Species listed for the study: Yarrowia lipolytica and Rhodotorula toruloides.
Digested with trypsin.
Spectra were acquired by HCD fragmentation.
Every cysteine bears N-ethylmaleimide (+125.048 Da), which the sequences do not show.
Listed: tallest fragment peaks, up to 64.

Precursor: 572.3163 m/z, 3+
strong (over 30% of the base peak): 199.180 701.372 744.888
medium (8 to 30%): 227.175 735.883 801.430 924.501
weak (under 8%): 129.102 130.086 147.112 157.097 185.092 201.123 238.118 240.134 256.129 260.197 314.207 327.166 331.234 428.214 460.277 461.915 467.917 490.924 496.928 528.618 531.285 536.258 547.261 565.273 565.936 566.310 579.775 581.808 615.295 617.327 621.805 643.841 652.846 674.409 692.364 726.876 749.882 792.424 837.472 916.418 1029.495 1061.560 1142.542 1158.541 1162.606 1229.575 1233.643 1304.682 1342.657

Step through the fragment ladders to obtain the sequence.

Precursor m/z 572.3163, charge 3+, neutral mass 1713.927 Da.

y ladder from the C-terminus, baseline water + proton = 19.018:
y1 147.112: +128.094 = K
y2 260.197: +113.085 = L/I
y3 331.234: +71.037 = A
y4 460.277: +129.043 = E
y6 674.409: +214.132 = a gap that may be L/I + T (this step gives no order)
y7 837.472: +163.063 = Y
y8 924.501: +87.029 = S
y9 1061.560: +137.059 = H
y10 1162.606: +101.046 = T
y11 1233.643: +71.037 = A
y12 1304.682: +71.039 = A
Intact peptide (MH+) less the final y ion: 410.25 = a gap, left open

b ladder, read from the N-terminal end, beginning with a proton (1.007):
b2 227.175: +226.168 = perhaps L/I + L/I
b3 314.207: +87.032 = S

Joining the ladders at b 314.207 and y 1304.682: 97.05 = P

These singly charged ions give only part of the sequence: [226.168 Da]SPAATHSY[214.132 Da]EALK. L stands for leucine or isoleucine, which have the same mass.

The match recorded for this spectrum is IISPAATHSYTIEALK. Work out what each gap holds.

- II: calculated 226.168, observed 226.168
- TI: calculated 214.132, observed 214.132
Peptide mass: 1713.930 Da (calculated).

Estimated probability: 0.99
Peak labels: 744.89 is y(14) 2+, 199.18 is a(2), 701.37 is y(13) 2+, 227.18 is b(2), 735.88 is y(14)-H2O 2+, 801.43 is y(15) 2+, 924.50 is y(8), 1061.56 is y(9), 652.85 is y(12) 2+, 1162.61 is y(10), 467.92 is y(13) 3+, 617.33 is y(11) 2+, 147.11 is y(1), 314.21 is b(3), 1233.64 is y(11), 496.93 is y(14) 3+, 692.36 is y(13)-H2O 2+, 331.23 is y(3), 256.13 is internal SPA, 581.81 is y(10) 2+, 837.47 is y(7), 260.20 is y(2), 129.10 is y(1)-H2O, 531.29 is y(9) 2+, 327.17 is internal SPAA, 792.42 is y(15)-H2O 2+, 1304.68 is y(12), 157.10 is internal SP-CO, 674.41 is y(6), 185.09 is internal SP, 460.28 is y(4), 643.84 is y(12)-H2O 2+, 565.27 is internal PAATHS, 238.12 is internal SPA-H2O, 130.09 is y(1)-NH3, 201.12 is internal IS, 566.31 is precursor-H2O 3+, 240.13 is internal PAA